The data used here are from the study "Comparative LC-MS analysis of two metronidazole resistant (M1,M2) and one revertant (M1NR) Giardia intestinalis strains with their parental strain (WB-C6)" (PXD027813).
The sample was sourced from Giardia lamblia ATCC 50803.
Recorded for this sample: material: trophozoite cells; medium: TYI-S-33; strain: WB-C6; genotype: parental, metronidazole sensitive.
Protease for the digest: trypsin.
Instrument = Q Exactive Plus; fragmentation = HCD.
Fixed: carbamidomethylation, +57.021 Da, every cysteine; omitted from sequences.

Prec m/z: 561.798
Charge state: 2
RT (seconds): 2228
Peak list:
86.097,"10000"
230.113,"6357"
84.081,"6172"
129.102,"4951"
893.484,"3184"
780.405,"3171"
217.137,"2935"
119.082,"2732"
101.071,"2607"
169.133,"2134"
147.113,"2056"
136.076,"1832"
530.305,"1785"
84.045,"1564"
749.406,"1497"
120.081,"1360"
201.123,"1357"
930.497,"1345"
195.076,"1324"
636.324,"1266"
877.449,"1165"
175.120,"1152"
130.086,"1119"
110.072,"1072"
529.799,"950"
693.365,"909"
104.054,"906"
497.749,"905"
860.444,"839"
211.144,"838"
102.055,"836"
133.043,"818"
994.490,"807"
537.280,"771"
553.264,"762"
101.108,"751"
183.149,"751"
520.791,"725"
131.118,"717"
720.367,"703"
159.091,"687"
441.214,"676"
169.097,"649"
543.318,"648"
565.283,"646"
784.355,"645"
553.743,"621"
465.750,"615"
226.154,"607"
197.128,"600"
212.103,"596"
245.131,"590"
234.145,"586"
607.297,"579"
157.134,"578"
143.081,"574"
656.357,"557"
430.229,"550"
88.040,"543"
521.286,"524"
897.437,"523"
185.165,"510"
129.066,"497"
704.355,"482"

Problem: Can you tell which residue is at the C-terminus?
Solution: That is lysine (K).

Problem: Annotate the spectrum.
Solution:
y1+ +K	147.113
y3+ +FM(+15.99)	441.214
y6+ +VED	784.355
y7+ +L	897.437
y8+ +P	994.490
y8++	497.749
b2+ +KP	226.154
y1-H2O+	129.102
y1-NH3+	130.086
y8-CH4SO+	930.497
y8-CH4SO++	465.750
b4-NH3++	211.144
a1+	101.108
parent-CH4SO++	529.799
imm(E-H2O)	84.045
imm(K-NH3)	84.081
imm(L/I)	86.097
imm(D)	88.040
imm(E)	102.055
imm(M)	104.054
imm(F)	120.081

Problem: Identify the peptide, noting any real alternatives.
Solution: KPLVEDFM(+15.99)K
ID confidence: 0.85
Likely also present: TQISYAANVR [z=2] - y1+ 175.120, b2+ 230.113, b4+ 430.229, y5+ 530.305, y6+ 693.365, y8+ 893.484